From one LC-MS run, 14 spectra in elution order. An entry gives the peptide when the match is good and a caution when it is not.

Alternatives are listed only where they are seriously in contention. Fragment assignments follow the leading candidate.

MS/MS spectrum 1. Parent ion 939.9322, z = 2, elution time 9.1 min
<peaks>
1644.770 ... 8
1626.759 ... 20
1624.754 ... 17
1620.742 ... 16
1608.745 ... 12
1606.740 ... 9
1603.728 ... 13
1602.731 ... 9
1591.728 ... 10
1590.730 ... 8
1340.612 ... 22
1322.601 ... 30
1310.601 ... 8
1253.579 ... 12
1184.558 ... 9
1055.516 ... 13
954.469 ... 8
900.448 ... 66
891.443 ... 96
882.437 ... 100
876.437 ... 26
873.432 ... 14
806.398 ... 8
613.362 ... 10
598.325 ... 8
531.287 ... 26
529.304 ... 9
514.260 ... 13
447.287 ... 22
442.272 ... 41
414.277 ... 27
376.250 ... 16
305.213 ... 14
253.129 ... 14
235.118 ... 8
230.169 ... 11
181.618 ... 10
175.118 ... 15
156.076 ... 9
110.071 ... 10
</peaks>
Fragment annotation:
y1 +R 175.118
y5 531.287
y8 +SST 806.398
b1 +[TMTpro]-H 442.272
b2 +S 529.304
y5-NH3 514.260
b3-H3PO4 598.325
a1 414.277
H immonium 110.071
cleaved tag 305.213
Candidate: [TMTpro]-HSS[Phospho]ETFSSTPSATR (prob. 85%) or [TMTpro]-HSSET[Phospho]FSSTPSATR (prob. 10%)

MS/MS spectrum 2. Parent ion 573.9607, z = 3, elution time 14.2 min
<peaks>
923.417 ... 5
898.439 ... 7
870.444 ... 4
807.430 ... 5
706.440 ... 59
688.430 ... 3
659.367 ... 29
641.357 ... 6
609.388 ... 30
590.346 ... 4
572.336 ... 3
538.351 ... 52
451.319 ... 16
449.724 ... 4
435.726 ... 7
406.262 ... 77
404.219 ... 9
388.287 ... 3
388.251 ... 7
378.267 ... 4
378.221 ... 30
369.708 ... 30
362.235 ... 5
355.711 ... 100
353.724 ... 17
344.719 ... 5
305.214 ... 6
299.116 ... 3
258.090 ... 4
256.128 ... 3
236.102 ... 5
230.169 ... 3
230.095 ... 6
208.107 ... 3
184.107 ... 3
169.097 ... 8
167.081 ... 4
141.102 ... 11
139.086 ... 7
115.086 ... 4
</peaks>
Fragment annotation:
y1 +K[TMTpro] 451.319
y2 +S 538.351
y3 +A 609.388
y4 +P 706.440
y4++ 353.724
b1 +[TMTpro]-T 406.262
b3 +PS 590.346
y4-H2O 688.430
y4-H2O++ 344.719
b3-H2O 572.336
b4-H3PO4 659.367
a1 378.267
PA-CO internal 141.102
PA internal 169.097
PC[Carbamidomethyl]-CO internal 230.095
PAS internal 256.128
PC[Carbamidomethyl] internal 258.090
cleaved tag 305.214
Candidate: [TMTpro]-TPSS[Phospho]PC[Carbamidomethyl]PASK[TMTpro] (prob. 98%)

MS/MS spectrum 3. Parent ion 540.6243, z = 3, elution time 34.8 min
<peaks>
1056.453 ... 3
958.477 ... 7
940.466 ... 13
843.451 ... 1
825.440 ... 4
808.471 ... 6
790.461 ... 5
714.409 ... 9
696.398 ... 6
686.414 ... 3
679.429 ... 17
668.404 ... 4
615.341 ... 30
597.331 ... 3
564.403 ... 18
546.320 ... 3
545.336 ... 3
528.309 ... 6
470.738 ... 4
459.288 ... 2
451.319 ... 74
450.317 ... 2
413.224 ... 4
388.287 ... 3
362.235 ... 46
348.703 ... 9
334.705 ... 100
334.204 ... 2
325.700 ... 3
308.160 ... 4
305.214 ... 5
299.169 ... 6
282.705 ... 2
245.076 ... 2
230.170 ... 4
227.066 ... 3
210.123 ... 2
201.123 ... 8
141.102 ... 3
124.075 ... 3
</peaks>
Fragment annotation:
y1 +K[TMTpro] 451.319
y2 +I 564.403
y2++ 282.705
y3 +D 679.429
y4 +E 808.471
b1 +[TMTpro]-G 362.235
b2 +P 459.288
b3 +S 546.320
b7 1056.453
y4-H2O 790.461
b3-H2O 528.309
b4-H3PO4 615.341
b5-H3PO4 714.409
b6-H3PO4 843.451
b7-H3PO4 958.477
ED-H2O internal 227.066
ED internal 245.076
cleaved tag 305.214
Candidate: [TMTpro]-GPSS[Phospho]VEDIK[TMTpro] (prob. 90%) or [TMTpro]-GPS[Phospho]SVEDIK[TMTpro] (prob. 10%)

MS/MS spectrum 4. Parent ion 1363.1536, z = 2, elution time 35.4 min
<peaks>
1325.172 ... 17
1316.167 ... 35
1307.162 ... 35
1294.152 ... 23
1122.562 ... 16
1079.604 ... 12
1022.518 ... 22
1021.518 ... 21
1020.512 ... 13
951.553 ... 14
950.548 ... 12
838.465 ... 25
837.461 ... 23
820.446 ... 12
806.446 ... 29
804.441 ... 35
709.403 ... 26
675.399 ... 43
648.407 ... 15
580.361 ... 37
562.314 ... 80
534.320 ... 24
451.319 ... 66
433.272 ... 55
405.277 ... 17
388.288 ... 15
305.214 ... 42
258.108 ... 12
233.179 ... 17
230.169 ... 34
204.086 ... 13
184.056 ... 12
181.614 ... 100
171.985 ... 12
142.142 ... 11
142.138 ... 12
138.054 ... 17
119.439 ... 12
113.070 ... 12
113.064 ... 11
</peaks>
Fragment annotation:
y1 +K[TMTpro] 451.319
y2 +E 580.361
y3 +E 709.403
y4 +Q 837.461
y5 +I 950.548
b1 +[TMTpro]-Q 433.272
b2 +E 562.314
b3 +I 675.399
b4 +E 804.441
b6 +SE 1020.512
a1 405.277
a2 534.320
EQ internal 258.108
cleaved tag 305.214
y5 isotope 951.553
Candidate: [TMTpro]-QEIESETTS[Phospho]EEQIQEEK[TMTpro] (prob. 40%) or [TMTpro]-QEIESET[Phospho]TSEEQIQEEK[TMTpro] (prob. 25%) or [TMTpro]-QEIESETT[Phospho]SEEQIQEEK[TMTpro] (prob. 25%) or [TMTpro]-QEIES[Phospho]ETTSEEQIQEEK[TMTpro] (prob. 5%)

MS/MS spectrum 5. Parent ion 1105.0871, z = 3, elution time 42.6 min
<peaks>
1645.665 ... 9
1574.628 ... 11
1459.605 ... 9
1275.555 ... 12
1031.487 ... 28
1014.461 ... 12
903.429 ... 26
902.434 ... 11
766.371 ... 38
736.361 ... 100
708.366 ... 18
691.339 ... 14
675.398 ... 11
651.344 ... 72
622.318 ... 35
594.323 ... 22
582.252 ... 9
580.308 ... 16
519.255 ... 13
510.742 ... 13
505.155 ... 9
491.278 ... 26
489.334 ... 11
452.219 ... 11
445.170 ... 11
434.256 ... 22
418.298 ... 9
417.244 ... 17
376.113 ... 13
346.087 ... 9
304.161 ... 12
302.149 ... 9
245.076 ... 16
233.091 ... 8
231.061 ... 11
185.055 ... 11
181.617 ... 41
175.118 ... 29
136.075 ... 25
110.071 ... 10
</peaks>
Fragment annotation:
y1 +R 175.118
y2 +E 304.161
y3 +L 417.244
y4 +Y 580.308
y5 +A 651.344
y6 +D 766.371
y7 +H 903.429
y7++ 452.219
y8 +Q 1031.487
y10 +ED 1275.555
b1 +[TMTpro]-E 434.256
b2 +G 491.278
b3 +M 622.318
b4 +N 736.361
y8-NH3 1014.461
y12-H3PO4 1459.605
y13-H3PO4 1574.628
y14-H3PO4 1645.665
b6-H3PO4 902.434
a3 594.323
a4 708.366
DE internal 245.076
H immonium 110.071
Y immonium 136.075
Candidate: [TMTpro]-EGMNPS[Phospho]YDEYADS[Phospho]DEDQHDAYLER (prob. 75%) or [TMTpro]-EGMNPSY[Phospho]DEYADS[Phospho]DEDQHDAYLER (prob. 20%)

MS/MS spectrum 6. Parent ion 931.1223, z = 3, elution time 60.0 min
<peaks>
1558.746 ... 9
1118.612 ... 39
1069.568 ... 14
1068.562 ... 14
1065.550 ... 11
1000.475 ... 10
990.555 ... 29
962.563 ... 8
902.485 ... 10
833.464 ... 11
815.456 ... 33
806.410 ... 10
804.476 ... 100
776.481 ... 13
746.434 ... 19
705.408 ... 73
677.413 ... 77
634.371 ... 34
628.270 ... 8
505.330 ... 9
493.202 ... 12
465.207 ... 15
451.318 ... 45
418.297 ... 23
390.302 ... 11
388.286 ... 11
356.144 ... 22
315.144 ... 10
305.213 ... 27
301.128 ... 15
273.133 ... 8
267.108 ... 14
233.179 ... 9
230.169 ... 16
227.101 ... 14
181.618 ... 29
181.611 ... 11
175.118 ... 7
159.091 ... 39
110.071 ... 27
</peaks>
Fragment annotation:
y1 +K[TMTpro] 451.318
y3 +PE 677.413
b1 +[TMTpro]-L 418.297
b2 +S 505.330
b3 +E 634.371
b4 +A 705.408
b5 +V 804.476
b6 +W 990.555
b7 +Q 1118.612
y4-H3PO4 746.434
y5-H3PO4 833.464
a1 390.302
a5 776.481
a6 962.563
PE internal 227.101
EH internal 267.108
HY-CO internal 273.133
HY internal 301.128
WQ internal 315.144
PEE internal 356.144
PEEH internal 493.202
H immonium 110.071
W immonium 159.091
cleaved tag 305.213
Candidate: [TMTpro]-LSEAVWQPEEHYSSS[Phospho]PEK[TMTpro] (prob. 90%)

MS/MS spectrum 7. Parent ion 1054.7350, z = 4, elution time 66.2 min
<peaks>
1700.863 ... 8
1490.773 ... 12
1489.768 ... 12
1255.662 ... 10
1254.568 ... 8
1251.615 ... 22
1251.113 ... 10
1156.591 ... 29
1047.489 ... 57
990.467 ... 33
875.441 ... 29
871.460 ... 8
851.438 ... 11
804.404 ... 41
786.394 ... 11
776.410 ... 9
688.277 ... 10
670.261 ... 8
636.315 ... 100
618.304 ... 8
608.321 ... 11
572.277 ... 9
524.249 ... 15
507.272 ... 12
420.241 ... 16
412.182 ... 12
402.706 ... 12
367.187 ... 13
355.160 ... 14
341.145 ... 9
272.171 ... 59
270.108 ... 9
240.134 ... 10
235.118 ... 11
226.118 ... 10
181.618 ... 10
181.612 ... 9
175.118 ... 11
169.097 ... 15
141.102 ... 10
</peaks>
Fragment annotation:
y1 +R 175.118
y2 +P 272.171
y6 670.261
y12 1254.568
b1 +[TMTpro]-D 420.241
b2 +S 507.272
b3 +E 636.315
b5 +PA 804.404
b6 +A 875.441
b7 +D 990.467
b8 +G 1047.489
y6-H3PO4 572.277
y9-H3PO4 871.460
y12-H3PO4 1156.591
y13-H3PO4 1255.662
y15-H3PO4 1489.768
y17-H3PO4 1700.863
y25-H3PO4++ 1251.113
b3-H2O 618.304
b5-H2O 786.394
a3 608.321
a5 776.410
PA-CO internal 141.102
PA internal 169.097
GPA internal 226.118
PH internal 235.118
PAA internal 240.134
DGP internal 270.108
ADGP internal 341.145
PAAD internal 355.160
PAADG internal 412.182
y25-H3PO4++ isotope 1251.615
y15-H3PO4 isotope 1490.773
Candidate: [TMTpro]-DSEPAADGPAASEDPSATESDLPNPHVGEVSVLSSGS[Phospho]PR (prob. 75%) or [TMTpro]-DSEPAADGPAASEDPSATESDLPNPHVGEVSVLS[Phospho]SGSPR (prob. 10%) or [TMTpro]-DSEPAADGPAASEDPSATESDLPNPHVGEVSVLSS[Phospho]GSPR (prob. 5%)

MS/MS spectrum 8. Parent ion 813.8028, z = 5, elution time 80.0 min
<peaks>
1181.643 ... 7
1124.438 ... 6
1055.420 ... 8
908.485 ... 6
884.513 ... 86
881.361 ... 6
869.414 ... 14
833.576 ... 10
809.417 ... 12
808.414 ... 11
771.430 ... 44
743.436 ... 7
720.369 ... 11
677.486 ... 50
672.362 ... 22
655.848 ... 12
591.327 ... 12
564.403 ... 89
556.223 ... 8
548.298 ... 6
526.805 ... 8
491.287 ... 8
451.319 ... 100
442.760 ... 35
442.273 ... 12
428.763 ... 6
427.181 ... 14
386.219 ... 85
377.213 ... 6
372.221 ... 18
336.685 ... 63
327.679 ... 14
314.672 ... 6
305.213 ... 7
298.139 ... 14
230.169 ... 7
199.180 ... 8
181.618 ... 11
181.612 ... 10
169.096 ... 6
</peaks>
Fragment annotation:
y1 +K[TMTpro] 451.319
y2 +I 564.403
y3 +L 677.486
y5 +GV 833.576
b1 +[TMTpro]-H 442.273
b3 +TE 672.362
b3++ 336.685
b4 +V 771.430
b4++ 386.219
b5 +L 884.513
b5++ 442.760
b6++ +P 491.287
b7++ +A 526.805
b8 +E 1181.643
b8++ 591.327
b9++ +E 655.848
b10++ +E 720.369
b3-H2O++ 327.679
b4-H2O++ 377.213
b13-H3PO4++ 869.414
a4 743.436
PA internal 169.096
PAE internal 298.139
PAEE internal 427.181
PAEEE internal 556.223
cleaved tag 305.213
Candidate: [TMTpro]-HTEVLPAEEENDS[Phospho]LGADGTHGAGAMESAAGVLIK[TMTpro] (prob. 75%) or [TMTpro]-HTEVLPAEEENDSLGADGTHGAGAMES[Phospho]AAGVLIK[TMTpro] (prob. 10%) or other (prob. 15%)

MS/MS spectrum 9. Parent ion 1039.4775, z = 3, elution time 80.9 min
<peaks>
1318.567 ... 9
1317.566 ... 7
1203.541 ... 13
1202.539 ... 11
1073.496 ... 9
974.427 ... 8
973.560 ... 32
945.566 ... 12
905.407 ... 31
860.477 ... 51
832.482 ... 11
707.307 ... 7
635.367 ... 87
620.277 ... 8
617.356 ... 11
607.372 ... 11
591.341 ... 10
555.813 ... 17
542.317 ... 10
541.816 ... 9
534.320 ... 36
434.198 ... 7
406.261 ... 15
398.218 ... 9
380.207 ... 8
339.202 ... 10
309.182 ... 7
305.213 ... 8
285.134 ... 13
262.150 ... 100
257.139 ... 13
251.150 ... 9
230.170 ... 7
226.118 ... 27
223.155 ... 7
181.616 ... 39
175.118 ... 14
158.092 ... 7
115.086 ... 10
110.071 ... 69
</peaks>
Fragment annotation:
y1 +R 175.118
y2 +S 262.150
y4 +GD 434.198
y5 +W 620.277
y6 +S 707.307
y8 +PT 905.407
b1 +[TMTpro]-T 406.261
b2 +Q 534.320
b3 +T 635.367
b5 +PQ 860.477
b6 +L 973.560
b7++ +H 555.813
y1-NH3 158.092
y9-H3PO4 974.427
y10-H3PO4 1073.496
y11-H3PO4 1202.539
y12-H3PO4 1317.566
b3-H2O 617.356
a3 607.372
a5 832.482
a6 945.566
LH-CO internal 223.155
PQ internal 226.118
LH internal 251.150
HF-CO internal 257.139
HF internal 285.134
PQL internal 339.202
LHF internal 398.218
H immonium 110.071
cleaved tag 305.213
y11-H3PO4 isotope 1203.541
y12-H3PO4 isotope 1318.567
Candidate: [TMTpro]-TQTPQLHFLDTDDEVS[Phospho]PTSWGDSR (prob. 99%)

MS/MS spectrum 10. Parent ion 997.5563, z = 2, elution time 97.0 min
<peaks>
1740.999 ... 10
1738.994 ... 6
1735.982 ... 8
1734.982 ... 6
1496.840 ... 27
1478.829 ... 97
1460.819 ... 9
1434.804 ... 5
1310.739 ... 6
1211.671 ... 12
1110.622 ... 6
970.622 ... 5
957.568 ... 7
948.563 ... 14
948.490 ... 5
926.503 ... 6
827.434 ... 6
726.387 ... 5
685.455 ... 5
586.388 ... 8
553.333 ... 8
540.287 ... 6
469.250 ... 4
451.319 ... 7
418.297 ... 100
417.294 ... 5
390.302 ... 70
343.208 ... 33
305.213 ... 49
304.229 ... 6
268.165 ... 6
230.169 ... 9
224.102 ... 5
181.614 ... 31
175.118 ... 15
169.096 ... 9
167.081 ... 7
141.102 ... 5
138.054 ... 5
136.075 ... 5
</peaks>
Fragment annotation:
y1 +R 175.118
y3 +PA 343.208
b1 +[TMTpro]-I 418.297
b3 +PA 586.388
b4 +V 685.455
b7 +TLA 970.622
y5-H3PO4 469.250
y6-H3PO4 540.287
y8-H3PO4 726.387
y9-H3PO4 827.434
y10-H3PO4 926.503
y12-H3PO4 1110.622
y13-H3PO4 1211.671
y14-H3PO4 1310.739
y16-H3PO4 1478.829
a1 390.302
prec-H3PO4++ 948.563
PA-CO internal 141.102
PA internal 169.096
PAV internal 268.165
PAVTLA internal 553.333
cleaved tag 305.213
Candidate: [TMTpro]-IPAVTLAVTSVAGS[Phospho]PAR (prob. 99%)

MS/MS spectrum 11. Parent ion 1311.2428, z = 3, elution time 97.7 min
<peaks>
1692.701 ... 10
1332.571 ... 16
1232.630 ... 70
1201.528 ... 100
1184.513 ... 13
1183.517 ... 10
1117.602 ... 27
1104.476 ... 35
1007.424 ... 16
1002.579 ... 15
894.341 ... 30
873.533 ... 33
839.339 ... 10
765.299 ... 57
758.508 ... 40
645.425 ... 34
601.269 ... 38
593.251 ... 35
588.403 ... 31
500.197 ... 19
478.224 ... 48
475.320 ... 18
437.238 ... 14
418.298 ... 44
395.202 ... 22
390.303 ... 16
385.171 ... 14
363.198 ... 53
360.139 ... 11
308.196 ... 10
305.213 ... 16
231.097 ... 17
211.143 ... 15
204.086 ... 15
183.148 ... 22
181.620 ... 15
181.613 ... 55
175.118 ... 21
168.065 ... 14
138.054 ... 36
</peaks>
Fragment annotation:
y1 +R 175.118
y3 +TS 363.198
y4 +D 478.224
y5 +D 593.251
y7 +GD 765.299
y8 +E 894.341
y9 +L 1007.424
y10 +P 1104.476
y11 +P 1201.528
y11++ 601.269
y12 +M 1332.571
b1 +[TMTpro]-L 418.298
b2 +G 475.320
b3 +L 588.403
b4 +G 645.425
b5 +I 758.508
b6 +D 873.533
b7 +E 1002.579
b8 +D 1117.602
b9 +D 1232.630
y11-H2O 1183.517
y11-NH3 1184.513
a1 390.303
PL-CO internal 183.148
PL internal 211.143
TE internal 231.097
PPL internal 308.196
TEE internal 360.139
DPTA internal 385.171
PPLE internal 437.238
PTADD internal 500.197
cleaved tag 305.213
Candidate: [TMTpro]-LGLGIDEDDPTADDTS[Phospho]AAVTEEMPPLEGDDDTSR (prob. 35%) or [TMTpro]-LGLGIDEDDPT[Phospho]ADDTSAAVTEEMPPLEGDDDTSR (prob. 25%) or [TMTpro]-LGLGIDEDDPTADDT[Phospho]SAAVTEEMPPLEGDDDTSR (prob. 20%) or [TMTpro]-LGLGIDEDDPTADDTSAAVT[Phospho]EEMPPLEGDDDTSR (prob. 15%)

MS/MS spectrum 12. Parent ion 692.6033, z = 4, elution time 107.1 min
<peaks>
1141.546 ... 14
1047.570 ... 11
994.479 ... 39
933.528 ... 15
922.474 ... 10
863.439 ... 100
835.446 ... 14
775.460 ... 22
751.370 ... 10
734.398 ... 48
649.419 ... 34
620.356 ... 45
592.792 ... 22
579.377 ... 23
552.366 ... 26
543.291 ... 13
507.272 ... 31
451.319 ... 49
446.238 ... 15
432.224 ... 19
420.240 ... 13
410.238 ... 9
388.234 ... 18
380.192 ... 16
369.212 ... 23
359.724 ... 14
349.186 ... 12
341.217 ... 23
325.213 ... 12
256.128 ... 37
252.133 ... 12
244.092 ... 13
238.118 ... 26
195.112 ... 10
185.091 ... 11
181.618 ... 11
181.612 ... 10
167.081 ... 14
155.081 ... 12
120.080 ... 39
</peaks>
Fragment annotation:
y1 +K[TMTpro] 451.319
y2 +T 552.366
y3 +P 649.419
y3++ 325.213
b1 +[TMTpro]-D 420.240
b2 +S 507.272
b3 +L 620.356
b4 +N 734.398
b5 +E 863.439
b6 +M 994.479
b7 +F 1141.546
y4-H3PO4++ 359.724
y5-H3PO4 775.460
y5-H3PO4++ 388.234
y7-H3PO4 933.528
y8-H3PO4 1047.570
a5 835.446
PS-H2O internal 167.081
PS internal 185.091
PSA-H2O internal 238.118
NE internal 244.092
PSA internal 256.128
ILN internal 341.217
PSAI internal 369.212
F immonium 120.080
Candidate: [TMTpro]-DSLNEMFPSAILNGTGS[Phospho]PTK[TMTpro] (prob. 99%)

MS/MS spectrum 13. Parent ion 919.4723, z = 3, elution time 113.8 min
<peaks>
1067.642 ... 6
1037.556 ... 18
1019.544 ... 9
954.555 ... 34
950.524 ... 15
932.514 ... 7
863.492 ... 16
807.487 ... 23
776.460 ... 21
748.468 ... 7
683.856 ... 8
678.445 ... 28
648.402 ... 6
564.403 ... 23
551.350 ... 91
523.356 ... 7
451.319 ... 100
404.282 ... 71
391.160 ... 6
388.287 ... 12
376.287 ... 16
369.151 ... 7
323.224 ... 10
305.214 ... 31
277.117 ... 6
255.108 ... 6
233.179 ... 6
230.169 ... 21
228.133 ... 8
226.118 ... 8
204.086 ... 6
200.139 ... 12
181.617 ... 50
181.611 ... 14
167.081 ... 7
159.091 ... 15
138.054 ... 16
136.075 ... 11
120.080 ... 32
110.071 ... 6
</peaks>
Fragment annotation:
y1 +K[TMTpro] 451.319
y2 +I 564.403
y3 +N 678.445
y4 +E 807.487
y5 +F 954.555
y6 +I 1067.642
b1 +[TMTpro]-V 404.282
b2 +F 551.350
b3 +P 648.402
b4 +Q 776.460
b5 +S 863.492
b6 +S 950.524
b7 +S 1037.556
b6-H2O 932.514
b7-H2O 1019.544
a1 376.287
a2 523.356
a4 748.468
NI-CO internal 200.139
PQ internal 226.118
NI internal 228.133
FE internal 277.117
FEN internal 391.160
F immonium 120.080
W immonium 159.091
cleaved tag 305.214
Candidate: [TMTpro]-VFPQSSSWS[Phospho]GQNIFENIK[TMTpro] (prob. 95%)

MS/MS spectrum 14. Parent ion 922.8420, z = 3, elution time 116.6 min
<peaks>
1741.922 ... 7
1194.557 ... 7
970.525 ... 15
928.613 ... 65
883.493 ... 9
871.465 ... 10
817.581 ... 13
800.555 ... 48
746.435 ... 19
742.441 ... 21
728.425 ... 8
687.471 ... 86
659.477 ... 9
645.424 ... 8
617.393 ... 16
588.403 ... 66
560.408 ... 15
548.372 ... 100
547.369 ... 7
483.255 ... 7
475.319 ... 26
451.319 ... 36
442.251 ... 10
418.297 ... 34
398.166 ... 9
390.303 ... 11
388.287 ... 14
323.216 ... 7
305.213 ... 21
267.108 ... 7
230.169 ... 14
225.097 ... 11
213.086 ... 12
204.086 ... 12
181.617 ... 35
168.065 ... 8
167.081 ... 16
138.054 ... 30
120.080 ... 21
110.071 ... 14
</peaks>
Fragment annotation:
y1 +K[TMTpro] 451.319
y2 +P 548.372
b1 +[TMTpro]-L 418.297
b2 +G 475.319
b3 +L 588.403
b4 +V 687.471
b5 +L 800.555
b6 +Q 928.613
y3-H3PO4 617.393
y4-H3PO4 746.435
y5-H3PO4 883.493
y5-H3PO4++ 442.251
y6-H3PO4 970.525
a1 390.303
a3 560.408
a4 659.477
PD internal 213.086
SH internal 225.097
HE internal 267.108
PDAGG internal 398.166
H immonium 110.071
F immonium 120.080
cleaved tag 305.213
Candidate: [TMTpro]-LGLVLQPDAGGLFLSHES[Phospho]PK[TMTpro] (prob. 99%)

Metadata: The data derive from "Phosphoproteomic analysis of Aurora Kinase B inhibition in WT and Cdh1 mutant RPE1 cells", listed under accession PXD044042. The specimen is from Homo sapiens. The study asks how inhibition of Aurora kinase B with barasertib changes protein phosphorylation in wild-type and Cdh1 mutant RPE1 cells. Conditions were multiplexed with TMT16 labelling, and phosphopeptides were enriched and analysed; both runs hold the pooled labelled mix. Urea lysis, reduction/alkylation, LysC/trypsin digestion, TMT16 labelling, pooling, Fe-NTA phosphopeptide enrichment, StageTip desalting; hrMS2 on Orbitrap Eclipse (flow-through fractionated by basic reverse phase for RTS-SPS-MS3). Recorded for this sample: strain: RPE1; material: cells; tmt mix: wild type and Cdh1 mutant, barasertib and untreated. Proteins were cut into peptides with trypsin. Tandem mass spectra were obtained on Orbitrap Eclipse by means of HCD fragmentation.